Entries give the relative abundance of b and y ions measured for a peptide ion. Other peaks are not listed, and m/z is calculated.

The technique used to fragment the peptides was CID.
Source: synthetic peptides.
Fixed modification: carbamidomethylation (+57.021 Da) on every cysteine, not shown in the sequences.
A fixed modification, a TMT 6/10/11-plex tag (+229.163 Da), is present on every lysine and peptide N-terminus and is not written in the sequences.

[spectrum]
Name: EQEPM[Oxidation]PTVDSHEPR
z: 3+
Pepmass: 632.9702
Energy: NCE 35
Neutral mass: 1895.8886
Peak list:
mz:1272.598 int:2 (b9)
mz:1037.501 int:67 (y9)
mz:940.448 int:7 (y8)
mz:861.896 int:14 (b13(2+))
mz:860.402 int:60 (b5)
mz:839.401 int:24 (y7)
mz:813.369 int:67 (b12(2+))
mz:748.848 int:5 (b11(2+))
mz:740.332 int:40 (y6)
mz:713.367 int:2 (b4)
mz:641.298 int:5 (y11(2+))
mz:625.305 int:14 (y5)
mz:616.314 int:100 (b3)
mz:592.772 int:2 (y10(2+))
mz:538.273 int:10 (y4)
mz:519.254 int:62 (y9(2+))
mz:487.271 int:12 (b2)
mz:420.204 int:5 (y7(2+))
mz:401.214 int:5 (y3)
mz:359.213 int:2 (b1)
mz:313.156 int:7 (y5(2+))
mz:272.172 int:43 (y2)

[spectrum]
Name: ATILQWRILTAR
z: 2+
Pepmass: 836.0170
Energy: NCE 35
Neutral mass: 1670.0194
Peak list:
mz:1496.915 int:100 (b11)
mz:1425.878 int:14 (b10)
mz:1370.827 int:10 (y11)
mz:1324.830 int:13 (b9)
mz:1269.779 int:10 (y10)
mz:1211.746 int:8 (b8)
mz:1156.695 int:8 (y9)
mz:1098.662 int:30 (b7)
mz:1043.611 int:11 (y8)
mz:942.561 int:17 (b6)
mz:915.552 int:16 (y7)
mz:756.482 int:87 (b5)
mz:748.961 int:97 (b11(2+))
mz:729.473 int:30 (y6)
mz:713.443 int:33 (b10(2+))
mz:685.917 int:14 (y11(2+))
mz:662.919 int:36 (b9(2+))
mz:635.393 int:16 (y10(2+))
mz:628.423 int:54 (b4)
mz:606.377 int:17 (b8(2+))
mz:578.851 int:11 (y9(2+))
mz:573.372 int:38 (y5)
mz:549.835 int:16 (b7(2+))
mz:522.309 int:2 (y8(2+))
mz:515.339 int:36 (b3)
mz:460.288 int:14 (y4)
mz:458.280 int:3 (y7(2+))
mz:402.255 int:27 (b2)
mz:365.240 int:3 (y6(2+))
mz:347.204 int:5 (y3)
mz:301.207 int:27 (b1)
mz:246.156 int:2 (y2)

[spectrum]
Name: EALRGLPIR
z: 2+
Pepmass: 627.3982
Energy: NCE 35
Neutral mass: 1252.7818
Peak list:
mz:1079.677 int:100 (b8)
mz:966.593 int:6 (b7)
mz:895.584 int:24 (y8)
mz:869.541 int:22 (b6)
mz:824.547 int:13 (y7)
mz:756.457 int:8 (b5)
mz:711.462 int:6 (y6)
mz:699.435 int:25 (b4)
mz:555.361 int:53 (y5)
mz:543.334 int:19 (b3)
mz:540.342 int:57 (b8(2+))
mz:498.340 int:15 (y4)
mz:483.800 int:17 (b7(2+))
mz:448.295 int:73 (y8(2+))
mz:435.274 int:13 (b6(2+))
mz:430.250 int:18 (b2)
mz:412.777 int:5 (y7(2+))
mz:385.256 int:17 (y3)
mz:378.732 int:5 (b5(2+))
mz:359.213 int:39 (b1)
mz:356.235 int:3 (y6(2+))
mz:350.221 int:7 (b4(2+))
mz:288.203 int:4 (y2)
mz:278.184 int:1 (y5(2+))
mz:175.119 int:2 (y1)

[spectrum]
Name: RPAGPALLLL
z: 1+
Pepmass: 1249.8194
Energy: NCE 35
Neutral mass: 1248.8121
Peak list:
mz:1118.725 int:100 (b9)
mz:1005.641 int:44 (b8)
mz:892.557 int:9 (b7)
mz:864.555 int:37 (y9)
mz:779.473 int:7 (b6)
mz:708.435 int:1 (b5)
mz:696.465 int:2 (y7)
mz:639.444 int:2 (y6)
mz:611.383 int:5 (b4)
mz:554.361 int:5 (b3)
mz:483.324 int:2 (b2)
mz:386.271 int:11 (b1)

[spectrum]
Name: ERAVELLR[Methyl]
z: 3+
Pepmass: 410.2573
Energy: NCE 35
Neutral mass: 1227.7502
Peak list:
mz:927.546 int:6 (b6)
mz:814.462 int:1 (b5)
mz:714.451 int:15 (y6)
mz:643.414 int:8 (y5)
mz:544.345 int:63 (y4)
mz:520.819 int:100 (b7(2+))
mz:464.277 int:43 (b6(2+))
mz:435.780 int:47 (y7(2+))
mz:415.303 int:32 (y3)
mz:359.213 int:24 (b1)
mz:343.213 int:18 (b4(2+))
mz:322.211 int:3 (y5(2+))
mz:302.219 int:17 (y2)
mz:293.679 int:18 (b3(2+))
mz:272.676 int:1 (y4(2+))
mz:258.161 int:78 (b2(2+))
mz:208.155 int:1 (y3(2+))
mz:189.135 int:51 (y1)